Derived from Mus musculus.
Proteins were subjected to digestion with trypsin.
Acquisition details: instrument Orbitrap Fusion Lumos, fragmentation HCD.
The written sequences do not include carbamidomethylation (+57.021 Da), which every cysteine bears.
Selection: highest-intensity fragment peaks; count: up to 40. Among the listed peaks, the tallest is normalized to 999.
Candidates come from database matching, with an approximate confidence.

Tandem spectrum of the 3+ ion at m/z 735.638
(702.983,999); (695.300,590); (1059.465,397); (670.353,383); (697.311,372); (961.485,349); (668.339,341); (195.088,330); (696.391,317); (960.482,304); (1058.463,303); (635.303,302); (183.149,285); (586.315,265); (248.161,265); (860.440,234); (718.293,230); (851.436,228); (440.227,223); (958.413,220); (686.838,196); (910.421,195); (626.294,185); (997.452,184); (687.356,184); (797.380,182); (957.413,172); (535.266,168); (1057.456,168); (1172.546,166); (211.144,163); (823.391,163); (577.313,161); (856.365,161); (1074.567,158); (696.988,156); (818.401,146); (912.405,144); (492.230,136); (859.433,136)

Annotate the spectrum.
535.266: y4; 695.300: y5; 823.391: y6; 910.421: y7; 997.452: y8; 440.227: b4; 668.339: b6; 797.380: b7; 912.405: b8; 702.983: precursor-H3PO4^3

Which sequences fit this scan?
RPADLDEDS[Phospho]ESSKCCSIR
Assignment confidence: 0.95

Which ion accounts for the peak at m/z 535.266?
What appears at m/z 535.266 is y4, namely the last 4 residues (CSIR), charge 1+.

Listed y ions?
y4, y5, y6, y7 and y8.

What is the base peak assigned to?
What appears at m/z 702.983 is precursor-H3PO4^3, namely the whole peptide after loss of phosphoric acid.